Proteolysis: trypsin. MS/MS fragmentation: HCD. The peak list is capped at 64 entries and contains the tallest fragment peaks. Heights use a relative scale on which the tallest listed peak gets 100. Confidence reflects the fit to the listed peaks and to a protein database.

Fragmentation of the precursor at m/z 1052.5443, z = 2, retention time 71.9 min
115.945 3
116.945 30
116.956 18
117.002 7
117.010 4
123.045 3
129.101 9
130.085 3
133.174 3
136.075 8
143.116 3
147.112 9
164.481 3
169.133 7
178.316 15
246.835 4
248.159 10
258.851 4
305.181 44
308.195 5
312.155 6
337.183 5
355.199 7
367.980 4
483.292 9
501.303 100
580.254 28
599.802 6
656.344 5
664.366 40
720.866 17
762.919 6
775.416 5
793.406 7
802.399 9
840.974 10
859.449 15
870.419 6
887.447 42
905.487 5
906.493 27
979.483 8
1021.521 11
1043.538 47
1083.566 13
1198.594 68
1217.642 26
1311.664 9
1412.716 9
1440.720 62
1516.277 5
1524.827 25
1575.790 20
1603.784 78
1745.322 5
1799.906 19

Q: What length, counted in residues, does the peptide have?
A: 18 residues in total.

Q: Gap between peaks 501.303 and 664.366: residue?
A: The match is tyrosine (Y): gap 163.063, residue mass 163.063.

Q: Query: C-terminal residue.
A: The residue is lysine (K).

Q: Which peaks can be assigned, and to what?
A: 129.101: y1-H2O, 130.085: y1-NH3, 136.075: Imm-Y, 147.112: y1, 248.159: y2, 305.181: y3, 308.195: internal PPI, 312.155: internal PVD, 355.199: internal PVGT, 483.292: y5-H2O, 501.303: y5, 580.254: b4, 599.802: b10 2+, 656.344: b11 2+, 664.366: y6, 720.866: b12 2+, 762.919: y14 2+, 793.406: y7, 802.399: b13 2+, 840.974: y15 2+, 859.449: a7, 870.419: b7-NH3, 887.447: b7, 905.487: y16 2+, 906.493: y8, 979.483: b17 2+, 1021.521: y9, 1043.538: precursor-H2O 2+, 1083.566: b9, 1198.594: b10, 1217.642: y11, 1311.664: b11, 1412.716: a12, 1440.720: b12, 1524.827: y14, 1575.790: a13, 1603.784: b13, 1799.906: b15

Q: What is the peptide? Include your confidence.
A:
1. YMERPPIPVDIEYPVGTK: 99%